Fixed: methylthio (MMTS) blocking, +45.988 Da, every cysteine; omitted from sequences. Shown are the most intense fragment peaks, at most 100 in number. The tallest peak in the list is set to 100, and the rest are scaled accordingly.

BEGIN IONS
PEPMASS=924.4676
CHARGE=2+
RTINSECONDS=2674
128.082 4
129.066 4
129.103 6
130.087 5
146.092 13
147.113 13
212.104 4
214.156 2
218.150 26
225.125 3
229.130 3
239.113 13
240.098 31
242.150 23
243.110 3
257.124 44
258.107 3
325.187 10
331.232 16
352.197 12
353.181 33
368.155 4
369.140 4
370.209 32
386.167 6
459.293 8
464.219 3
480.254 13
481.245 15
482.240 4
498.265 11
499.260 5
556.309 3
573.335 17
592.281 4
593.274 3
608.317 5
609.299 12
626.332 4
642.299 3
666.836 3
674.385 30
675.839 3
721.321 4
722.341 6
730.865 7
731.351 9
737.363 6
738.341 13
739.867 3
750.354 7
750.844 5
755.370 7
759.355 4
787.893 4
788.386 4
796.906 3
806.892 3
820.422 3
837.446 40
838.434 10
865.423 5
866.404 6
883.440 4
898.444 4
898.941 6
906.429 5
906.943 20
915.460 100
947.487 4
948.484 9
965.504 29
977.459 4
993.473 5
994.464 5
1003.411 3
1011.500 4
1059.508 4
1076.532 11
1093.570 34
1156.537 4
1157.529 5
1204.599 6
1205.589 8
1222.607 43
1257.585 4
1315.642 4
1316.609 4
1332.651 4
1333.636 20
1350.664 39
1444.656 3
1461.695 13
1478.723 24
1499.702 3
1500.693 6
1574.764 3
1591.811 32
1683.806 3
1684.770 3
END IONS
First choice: QQLQQEQQYTNQLAK
ID confidence: 99%
Other possibilities: none close
PTMs: none
Calculated mass: 1846.9173 Da
Precursor error: +1.8 ppm
Intensity explained: 83%
Backbone bonds with an ion: 13 of 14
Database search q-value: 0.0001
Stretches of unproven order: none
Labelled peaks:
129.103	y(1)-H2O
130.087	y(1)-NH3
147.113	y(1)
214.156	int QL-CO
218.150	y(2)
229.130	a(2)
239.113	b(2)-H2O
240.098	b(2)-NH3
242.150	int QL
243.110	int NQ
257.124	b(2)
258.107	int QE
331.232	y(3)
352.197	b(3)-H2O
353.181	b(3)-NH3
368.155	int QQE-H2O
370.209	b(3)
386.167	int QQE
459.293	y(4)
480.254	b(4)-H2O
481.245	b(4)-NH3
498.265	b(4)
556.309	y(5)-NH3
573.335	y(5)
608.317	b(5)-H2O
609.299	b(5)-NH3
626.332	b(5)
666.836	y(11)-H2O++
674.385	y(6)
675.839	y(11)++
730.865	y(12)-H2O++
731.351	y(12)-NH3++
737.363	b(6)-H2O
738.341	b(6)-NH3
739.867	y(12)++
755.370	b(6)
787.893	y(13)-NH3++
820.422	y(7)-NH3
837.446	y(7)
865.423	b(7)-H2O
866.404	b(7)-NH3
915.460	prec-H2O++
947.487	y(8)-H2O
948.484	y(8)-NH3
965.504	y(8)
993.473	b(8)-H2O
994.464	b(8)-NH3
1076.532	y(9)-NH3
1093.570	y(9)
1156.537	b(9)-H2O
1157.529	b(9)-NH3
1204.599	y(10)-H2O
1205.589	y(10)-NH3
1222.607	y(10)
1257.585	b(10)-H2O
1332.651	y(11)-H2O
1333.636	y(11)-NH3
1350.664	y(11)
1461.695	y(12)-NH3
1478.723	y(12)
1499.702	b(12)-H2O
1591.811	y(13)
1683.806	b(14)-H2O

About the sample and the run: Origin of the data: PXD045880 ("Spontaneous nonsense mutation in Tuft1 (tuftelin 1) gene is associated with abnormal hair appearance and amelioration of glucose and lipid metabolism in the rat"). The sample under study is from Rattus norvegicus. The sample: strain: BXH6 recombinant inbred; material: liver; genotype: Tuft1 nonsense mutant. Digested with trypsin. The instrument in this experiment was Orbitrap Exploris 480; ions were fragmented by HCD.